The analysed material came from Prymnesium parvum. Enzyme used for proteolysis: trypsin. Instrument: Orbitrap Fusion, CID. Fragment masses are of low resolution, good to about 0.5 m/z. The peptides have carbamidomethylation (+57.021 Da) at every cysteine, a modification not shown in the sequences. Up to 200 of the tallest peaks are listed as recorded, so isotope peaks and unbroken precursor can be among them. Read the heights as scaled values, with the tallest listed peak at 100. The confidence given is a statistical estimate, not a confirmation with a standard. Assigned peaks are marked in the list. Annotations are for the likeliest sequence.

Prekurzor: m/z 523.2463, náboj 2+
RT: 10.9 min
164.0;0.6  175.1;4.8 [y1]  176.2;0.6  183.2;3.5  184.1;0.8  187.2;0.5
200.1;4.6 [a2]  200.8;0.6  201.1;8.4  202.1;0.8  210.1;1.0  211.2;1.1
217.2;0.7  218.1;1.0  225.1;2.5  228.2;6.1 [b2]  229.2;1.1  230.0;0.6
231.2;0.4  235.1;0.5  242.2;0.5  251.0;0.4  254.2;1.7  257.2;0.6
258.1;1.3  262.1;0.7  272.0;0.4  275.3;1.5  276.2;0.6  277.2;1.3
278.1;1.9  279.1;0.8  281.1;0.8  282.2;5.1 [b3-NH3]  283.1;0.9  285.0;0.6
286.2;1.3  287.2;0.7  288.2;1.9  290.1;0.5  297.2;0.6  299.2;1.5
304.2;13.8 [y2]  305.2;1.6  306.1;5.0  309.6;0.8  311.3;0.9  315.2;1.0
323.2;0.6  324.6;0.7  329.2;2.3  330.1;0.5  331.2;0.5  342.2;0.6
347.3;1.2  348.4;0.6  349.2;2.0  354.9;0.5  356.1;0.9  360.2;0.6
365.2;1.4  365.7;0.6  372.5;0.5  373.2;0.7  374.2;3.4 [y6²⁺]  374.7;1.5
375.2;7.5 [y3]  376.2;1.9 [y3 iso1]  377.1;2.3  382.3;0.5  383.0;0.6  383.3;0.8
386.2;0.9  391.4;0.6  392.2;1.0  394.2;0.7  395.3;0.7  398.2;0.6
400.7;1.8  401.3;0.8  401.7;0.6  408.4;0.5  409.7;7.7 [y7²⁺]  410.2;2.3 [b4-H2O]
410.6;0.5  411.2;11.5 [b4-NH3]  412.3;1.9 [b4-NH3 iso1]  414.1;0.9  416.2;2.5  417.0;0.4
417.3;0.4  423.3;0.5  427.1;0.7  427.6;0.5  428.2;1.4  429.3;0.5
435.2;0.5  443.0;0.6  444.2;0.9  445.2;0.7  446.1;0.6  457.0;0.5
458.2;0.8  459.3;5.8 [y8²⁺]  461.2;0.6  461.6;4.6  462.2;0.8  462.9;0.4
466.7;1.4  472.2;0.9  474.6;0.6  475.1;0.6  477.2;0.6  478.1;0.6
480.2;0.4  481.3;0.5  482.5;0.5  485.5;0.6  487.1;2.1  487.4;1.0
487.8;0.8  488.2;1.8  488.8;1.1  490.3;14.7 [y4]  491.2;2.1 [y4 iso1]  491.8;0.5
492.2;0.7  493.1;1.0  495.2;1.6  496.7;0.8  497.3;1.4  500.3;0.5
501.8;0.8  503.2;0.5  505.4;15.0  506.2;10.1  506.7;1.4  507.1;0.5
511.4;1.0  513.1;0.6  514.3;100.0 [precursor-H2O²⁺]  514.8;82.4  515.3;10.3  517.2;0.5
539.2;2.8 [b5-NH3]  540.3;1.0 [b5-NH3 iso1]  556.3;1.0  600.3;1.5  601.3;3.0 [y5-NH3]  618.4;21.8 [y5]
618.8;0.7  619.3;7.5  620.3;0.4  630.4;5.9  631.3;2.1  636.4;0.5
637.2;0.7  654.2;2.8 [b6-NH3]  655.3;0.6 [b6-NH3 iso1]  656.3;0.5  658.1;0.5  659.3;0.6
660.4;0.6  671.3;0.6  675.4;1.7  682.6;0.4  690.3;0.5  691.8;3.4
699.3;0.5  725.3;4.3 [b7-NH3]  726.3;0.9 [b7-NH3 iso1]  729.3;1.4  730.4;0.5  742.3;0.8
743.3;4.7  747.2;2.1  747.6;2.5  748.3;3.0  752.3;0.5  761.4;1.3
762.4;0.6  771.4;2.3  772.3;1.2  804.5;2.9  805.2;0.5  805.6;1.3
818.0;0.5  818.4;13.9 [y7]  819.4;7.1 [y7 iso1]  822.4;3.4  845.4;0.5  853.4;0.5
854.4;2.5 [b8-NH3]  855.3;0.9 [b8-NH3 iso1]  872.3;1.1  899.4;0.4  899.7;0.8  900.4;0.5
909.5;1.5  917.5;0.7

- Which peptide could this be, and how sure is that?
  QVAEQDAER, probability 0.99

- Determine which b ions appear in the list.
  b2.